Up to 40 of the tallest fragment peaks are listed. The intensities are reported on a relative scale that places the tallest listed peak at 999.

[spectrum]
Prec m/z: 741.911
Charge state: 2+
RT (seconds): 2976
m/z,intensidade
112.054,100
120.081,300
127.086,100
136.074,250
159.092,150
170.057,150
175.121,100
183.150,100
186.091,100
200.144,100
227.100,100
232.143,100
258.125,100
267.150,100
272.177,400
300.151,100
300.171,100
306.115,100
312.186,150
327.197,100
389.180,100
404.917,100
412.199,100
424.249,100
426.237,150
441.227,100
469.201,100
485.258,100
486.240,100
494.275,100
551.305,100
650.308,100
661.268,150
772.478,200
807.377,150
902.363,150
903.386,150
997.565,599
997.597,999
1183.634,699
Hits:
#1 WIGEPQSLLLNGR | strong
Modified residues: none; Molecular formula: C67H107N19O19; Monoisotopic mass: 1481.7991 Da; Intensity explained: 36%; Bond coverage: 5 of 12; Observed mass: 1481.807 Da; Residues whose order the peaks leave open: W1-I2, G3-E4, P5-Q6, S7-N11
Annotation: 175.121 (y1) | 232.143 (y2) | 772.478 (y7) | 997.565 (y9) | 1183.634 (y11) | 300.171 (b2) | 486.240 (b4) | 272.177 (a2) | 426.237 (int. PQSL) | 159.092 (Imm-W)

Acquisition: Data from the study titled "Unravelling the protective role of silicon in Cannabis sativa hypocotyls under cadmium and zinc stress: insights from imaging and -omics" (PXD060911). Species: Cannabis sativa. The sample: material: hypocotyl; treatment: control. Protein digestion was performed with trypsin. Tandem mass spectra were obtained on TripleTOF 6600 by means of CID fragmentation.